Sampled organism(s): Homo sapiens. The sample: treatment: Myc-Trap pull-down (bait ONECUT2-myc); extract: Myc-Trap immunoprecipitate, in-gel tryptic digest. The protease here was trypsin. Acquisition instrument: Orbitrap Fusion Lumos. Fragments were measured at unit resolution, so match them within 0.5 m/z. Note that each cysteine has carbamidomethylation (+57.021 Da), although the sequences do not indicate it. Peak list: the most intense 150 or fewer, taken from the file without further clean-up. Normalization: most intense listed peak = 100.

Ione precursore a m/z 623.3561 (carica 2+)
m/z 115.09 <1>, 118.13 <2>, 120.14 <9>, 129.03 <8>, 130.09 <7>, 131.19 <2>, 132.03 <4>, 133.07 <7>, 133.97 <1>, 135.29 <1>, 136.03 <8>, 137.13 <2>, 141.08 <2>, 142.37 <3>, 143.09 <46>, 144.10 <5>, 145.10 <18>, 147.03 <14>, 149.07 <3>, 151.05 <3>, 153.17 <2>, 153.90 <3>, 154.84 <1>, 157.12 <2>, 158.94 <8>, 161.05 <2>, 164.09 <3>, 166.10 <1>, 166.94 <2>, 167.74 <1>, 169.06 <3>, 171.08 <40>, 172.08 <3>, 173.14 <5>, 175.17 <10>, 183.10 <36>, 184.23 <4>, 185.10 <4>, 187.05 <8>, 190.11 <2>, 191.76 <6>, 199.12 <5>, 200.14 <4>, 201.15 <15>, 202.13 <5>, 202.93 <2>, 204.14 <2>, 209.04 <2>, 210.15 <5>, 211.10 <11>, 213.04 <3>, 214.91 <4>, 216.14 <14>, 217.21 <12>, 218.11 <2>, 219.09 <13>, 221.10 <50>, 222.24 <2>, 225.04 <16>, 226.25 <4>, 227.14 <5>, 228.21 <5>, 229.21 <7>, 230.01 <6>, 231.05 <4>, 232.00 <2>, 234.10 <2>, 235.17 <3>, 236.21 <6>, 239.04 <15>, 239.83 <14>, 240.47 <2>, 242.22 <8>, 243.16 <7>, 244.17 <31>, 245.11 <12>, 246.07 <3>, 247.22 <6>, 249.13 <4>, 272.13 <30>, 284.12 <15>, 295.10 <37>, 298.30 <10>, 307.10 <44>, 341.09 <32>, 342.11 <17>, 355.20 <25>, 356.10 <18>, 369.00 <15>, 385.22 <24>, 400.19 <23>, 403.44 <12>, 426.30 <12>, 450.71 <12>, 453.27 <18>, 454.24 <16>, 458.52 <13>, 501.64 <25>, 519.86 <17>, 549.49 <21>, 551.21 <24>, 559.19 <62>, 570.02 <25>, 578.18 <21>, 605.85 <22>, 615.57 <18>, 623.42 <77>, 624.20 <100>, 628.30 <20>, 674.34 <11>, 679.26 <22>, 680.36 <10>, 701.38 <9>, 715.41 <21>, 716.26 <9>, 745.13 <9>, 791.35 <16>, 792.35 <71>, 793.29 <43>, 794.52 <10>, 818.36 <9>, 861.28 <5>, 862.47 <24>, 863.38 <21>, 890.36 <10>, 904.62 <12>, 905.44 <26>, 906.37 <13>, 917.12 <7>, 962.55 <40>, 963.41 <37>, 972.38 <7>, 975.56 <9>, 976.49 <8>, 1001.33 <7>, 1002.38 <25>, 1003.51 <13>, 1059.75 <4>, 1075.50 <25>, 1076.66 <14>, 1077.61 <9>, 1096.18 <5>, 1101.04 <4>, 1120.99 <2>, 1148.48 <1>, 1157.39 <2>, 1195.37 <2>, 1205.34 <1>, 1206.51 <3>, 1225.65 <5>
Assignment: AVIGILQMICK - 0.99
Calculated mass: 1244.6985 Da
Mass error: -0.7 ppm
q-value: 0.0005
Measured neutral mass: 1244.698 Da
Marked peaks:
129.03 y1-H2O
143.09 a2
147.03 y1
153.17 b2-H2O
171.08 b2
284.12 b3
307.10 y2
341.09 b4
426.30 a5
453.27 y7++
551.21 y4
679.26 y5
680.36 y5 13C
792.35 y6
793.29 y6 13C
905.44 y7
906.37 y7 13C
962.55 y8
1075.50 y9
1076.66 y9 13C